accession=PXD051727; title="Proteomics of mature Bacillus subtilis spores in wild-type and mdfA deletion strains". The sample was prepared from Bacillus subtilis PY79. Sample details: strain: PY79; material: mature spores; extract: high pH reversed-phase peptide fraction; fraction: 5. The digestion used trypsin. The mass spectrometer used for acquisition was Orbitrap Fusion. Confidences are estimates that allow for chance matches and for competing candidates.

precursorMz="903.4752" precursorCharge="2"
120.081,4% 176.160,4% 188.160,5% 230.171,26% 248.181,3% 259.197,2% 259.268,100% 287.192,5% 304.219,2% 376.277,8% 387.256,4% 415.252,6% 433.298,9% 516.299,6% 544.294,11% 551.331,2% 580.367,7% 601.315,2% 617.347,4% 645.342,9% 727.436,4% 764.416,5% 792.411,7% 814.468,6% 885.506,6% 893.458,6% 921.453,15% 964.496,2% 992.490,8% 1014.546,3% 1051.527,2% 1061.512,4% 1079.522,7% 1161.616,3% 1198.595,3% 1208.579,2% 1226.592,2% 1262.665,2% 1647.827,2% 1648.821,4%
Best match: [TMT6plex]-GQETFEASFFGK[TMT6plex]
Est. probability: 0.99
Modified residues: a TMT 6/10/11-plex tag on the N-terminus and a TMT 6/10/11-plex tag on K12
Molecular formula: C78[13C]8H126N16[15N]2O24
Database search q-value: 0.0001
Protein's organism: Bacillus subtilis
Neutral mass: 1804.936 Da
Identified fragments: 376.277 (y1), 433.298 (y2), 580.367 (y3), 727.436 (y4), 814.468 (y5), 885.506 (y6), 1014.546 (y7), 1161.616 (y8), 1262.665 (y9), 287.192 (b1), 415.252 (b2), 544.294 (b3), 645.342 (b4), 792.411 (b5), 921.453 (b6), 992.490 (b7), 1079.522 (b8), 1226.592 (b9), 1061.512 (b8-H2O), 1208.579 (b9-H2O), 259.197 (a1), 387.256 (a2), 516.299 (a3), 617.347 (a4), 764.416 (a5), 893.458 (a6), 964.496 (a7), 1051.527 (a8), 1198.595 (a9), 120.081 (immonium F), 230.171 (cleaved tag)